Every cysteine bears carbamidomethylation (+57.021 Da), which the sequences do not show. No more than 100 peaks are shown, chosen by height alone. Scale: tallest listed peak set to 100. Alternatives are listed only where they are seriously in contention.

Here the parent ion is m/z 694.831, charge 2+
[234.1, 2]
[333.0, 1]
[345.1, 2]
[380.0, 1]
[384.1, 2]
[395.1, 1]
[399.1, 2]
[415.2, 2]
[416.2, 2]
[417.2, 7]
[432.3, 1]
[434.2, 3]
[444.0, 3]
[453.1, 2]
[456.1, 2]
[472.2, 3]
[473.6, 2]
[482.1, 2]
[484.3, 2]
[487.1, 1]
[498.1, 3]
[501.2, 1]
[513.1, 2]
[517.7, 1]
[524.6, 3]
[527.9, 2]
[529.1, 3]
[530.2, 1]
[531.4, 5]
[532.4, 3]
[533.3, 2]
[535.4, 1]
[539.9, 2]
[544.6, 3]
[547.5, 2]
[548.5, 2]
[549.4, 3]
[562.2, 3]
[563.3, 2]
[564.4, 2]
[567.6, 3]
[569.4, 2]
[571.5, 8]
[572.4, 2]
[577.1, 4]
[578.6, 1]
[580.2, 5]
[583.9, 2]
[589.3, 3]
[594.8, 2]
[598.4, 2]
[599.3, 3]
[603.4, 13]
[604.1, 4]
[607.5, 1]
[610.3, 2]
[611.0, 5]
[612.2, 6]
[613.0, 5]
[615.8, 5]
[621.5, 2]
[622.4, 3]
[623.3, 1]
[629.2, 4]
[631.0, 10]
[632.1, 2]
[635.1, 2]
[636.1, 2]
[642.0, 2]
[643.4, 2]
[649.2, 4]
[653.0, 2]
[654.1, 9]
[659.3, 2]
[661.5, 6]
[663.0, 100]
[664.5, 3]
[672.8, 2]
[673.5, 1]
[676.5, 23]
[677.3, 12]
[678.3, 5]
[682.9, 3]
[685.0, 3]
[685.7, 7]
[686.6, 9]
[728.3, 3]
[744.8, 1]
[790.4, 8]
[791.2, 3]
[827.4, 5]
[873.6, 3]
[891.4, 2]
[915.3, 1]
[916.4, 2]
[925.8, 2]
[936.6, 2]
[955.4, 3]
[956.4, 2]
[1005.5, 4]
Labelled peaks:
- 417.2: b(4)-17
- 434.2: b(4)
- 498.1: y(4)
- 562.2: b(5)
- 599.3: y(5)
- 603.4: b(11)-18^2
- 661.5: b(6)
- 728.3: y(6)
- 790.4: b(7)
- 791.2: b(7) 13C
- 827.4: y(7)
- 873.6: b(8)-18
- 891.4: b(8)
- 955.4: y(8)
- 956.4: y(8) 13C
- 1005.5: b(9)
Best hit: SAM[Oxidation]KKVETNM[Oxidation]AF, probability 99%
Mods: oxidation on M3 and oxidation on M10; Elemental formula: C58H97N15O20S2; Bonds covered: 6 of 11; From protein: Plasma protease C1 inhibitor (SERPING1, P05155); Protein positions: 158-169; Organism: Homo sapiens; Observed mass: 1387.647 Da; Residues whose order the peaks leave open: S1-K4, M10-F12

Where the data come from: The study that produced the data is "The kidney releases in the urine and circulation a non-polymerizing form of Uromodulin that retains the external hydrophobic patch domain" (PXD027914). Sample from Homo sapiens. The digest was prepared with chymotrypsin. Fragmentation technique: CID. Fragment m/z values are accurate only to about 0.5.